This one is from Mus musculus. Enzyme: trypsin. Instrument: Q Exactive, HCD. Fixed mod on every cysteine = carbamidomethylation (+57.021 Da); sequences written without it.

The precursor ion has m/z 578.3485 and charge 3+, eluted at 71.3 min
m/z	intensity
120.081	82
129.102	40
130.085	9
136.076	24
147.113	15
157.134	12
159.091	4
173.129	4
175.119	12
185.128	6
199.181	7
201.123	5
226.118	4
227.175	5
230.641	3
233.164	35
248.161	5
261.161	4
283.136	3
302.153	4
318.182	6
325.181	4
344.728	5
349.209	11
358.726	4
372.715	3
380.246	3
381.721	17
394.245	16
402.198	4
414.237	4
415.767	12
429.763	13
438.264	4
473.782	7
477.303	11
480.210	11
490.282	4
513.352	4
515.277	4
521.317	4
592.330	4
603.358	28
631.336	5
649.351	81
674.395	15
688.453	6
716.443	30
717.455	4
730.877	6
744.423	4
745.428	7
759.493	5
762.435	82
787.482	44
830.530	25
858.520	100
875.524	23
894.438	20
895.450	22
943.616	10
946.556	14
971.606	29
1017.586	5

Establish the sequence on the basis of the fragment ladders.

With a charge of 3+, the precursor at m/z 578.3485 amounts to 1732.024 Da as a neutral molecule.

Take water plus a proton (19.018) as the start and read the y series from the C-terminus:
y1 147.113: +128.095 = K
y2 248.161: +101.048 = T
y3 349.209: +101.048 = T
y4 477.303: +128.094 = K
y5 592.330: +115.027 = D
y6 649.351: +57.021 = G
y7 762.435: +113.084 = L/I
y8 875.524: +113.089 = L/I
y9 946.556: +71.032 = A
y10 1017.586: +71.030 = A
Difference between MH+ and the last y ion: 715.44 = an unassigned stretch

The b series is read from the N-terminus and starts from a proton (1.007):
b? 490.282: +489.275 = an unassigned stretch
b? 603.358: +113.076 = L/I
b? 716.443: +113.085 = L/I
b? 787.482: +71.039 = A
b? 858.520: +71.038 = A
b? 971.606: +113.086 = L/I

These singly charged ions give only part of the sequence: {489.275}LLAALLGDKTTK. L is written for L/I.

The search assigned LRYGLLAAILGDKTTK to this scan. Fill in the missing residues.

LRYG weighs 489.270, for the gap of 489.275.
The peptide's calculated mass is 1732.025 Da.

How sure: confident, 99%
Ion assignments: 147.113 (y1); 248.161 (y2); 349.209 (y3); 477.303 (y4); 592.330 (y5); 649.351 (y6); 325.181 (y6²⁺); 762.435 (y7); 381.721 (y7²⁺); 875.524 (y8); 438.264 (y8²⁺); 946.556 (y9); 473.782 (y9²⁺); 1017.586 (y10); 490.282 (b4); 603.358 (b5); 716.443 (b6); 358.726 (b6²⁺); 787.482 (b7); 394.245 (b7²⁺); 858.520 (b8); 429.763 (b8²⁺); 971.606 (b9); 129.102 (y1-H2O); 130.085 (y1-NH3); 230.641 (y4-NH3²⁺); 631.336 (y6-H2O); 744.423 (y7-H2O); 372.715 (y7-H2O²⁺); 688.453 (a6); 759.493 (a7); 830.530 (a8); 157.134 (int(LA-CO)); 185.128 (int(LA)); 199.181 (int(LL-CO)); 227.175 (int(LL)); 402.198 (int(GDKT)); 414.237 (int(LGDK)); 136.076 (immonium Y)